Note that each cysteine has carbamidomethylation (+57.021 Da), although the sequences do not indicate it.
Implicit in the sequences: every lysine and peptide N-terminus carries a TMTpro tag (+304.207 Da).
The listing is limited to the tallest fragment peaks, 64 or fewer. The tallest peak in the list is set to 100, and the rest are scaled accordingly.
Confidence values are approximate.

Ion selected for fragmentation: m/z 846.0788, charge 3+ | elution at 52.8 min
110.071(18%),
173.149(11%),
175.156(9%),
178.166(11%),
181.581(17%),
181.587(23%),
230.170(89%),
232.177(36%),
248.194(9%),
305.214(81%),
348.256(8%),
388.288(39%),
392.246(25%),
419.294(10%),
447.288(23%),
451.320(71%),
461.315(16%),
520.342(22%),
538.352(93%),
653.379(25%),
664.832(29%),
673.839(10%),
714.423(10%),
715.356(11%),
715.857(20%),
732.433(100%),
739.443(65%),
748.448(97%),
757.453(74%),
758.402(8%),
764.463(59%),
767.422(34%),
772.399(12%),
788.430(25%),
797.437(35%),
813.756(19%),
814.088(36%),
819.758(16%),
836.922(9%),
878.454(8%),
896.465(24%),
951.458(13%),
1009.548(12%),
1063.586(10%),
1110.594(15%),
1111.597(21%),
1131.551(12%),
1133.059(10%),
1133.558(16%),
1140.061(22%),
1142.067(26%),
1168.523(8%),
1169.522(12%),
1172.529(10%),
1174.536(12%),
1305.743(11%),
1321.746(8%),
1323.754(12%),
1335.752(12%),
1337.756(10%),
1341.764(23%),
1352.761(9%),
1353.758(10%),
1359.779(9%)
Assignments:
y1 +K 451.320
y2 +S 538.352
y3 +D 653.379
y4 +N 767.422
y5 +E 896.465
y6 +L 1009.548
y7 +T 1110.594
b1 +S 392.246
y2-H2O 520.342
y5-H2O 878.454
b3-H3PO4++ 447.288
b4-H2O 1133.558
b6-H3PO4++ 664.832
b7-H3PO4++ 715.356
cleaved tag 305.214
y7 iso1 1111.597
Interpretation: SKS(+79.97)CCDTLENDSK
Certainty: 0.98
PTMs: phosphorylation on S3; Chemical formula: C82[13C]21H174N21[15N]6O39PS2; Error: -0.9 ppm; Matched intensity: 31%; Cleavages seen: 8 of 12; Source protein: Uncharacterized protein (PF3D7_0730500, Q8IBF4); Location: 1135-1147

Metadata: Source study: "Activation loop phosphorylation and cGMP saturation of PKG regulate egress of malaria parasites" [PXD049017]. Organism of origin: Plasmodium falciparum 3D7. Recorded for this sample: strain: 3D7; material: schizonts; treatment: compound 2 for 2 h then washout for 15 min; extract: phosphopeptides (SMOAC TiO2 and Fe-NTA), high pH reversed-phase fraction; tmt mix: PKG-GFP control, pkg T695A and pkg T695E lines (rapamycin treated), 3 biological x 2 technical replicates; fraction: 4. Peptides were generated by digestion with trypsin. Instrument: Orbitrap Eclipse, HCD.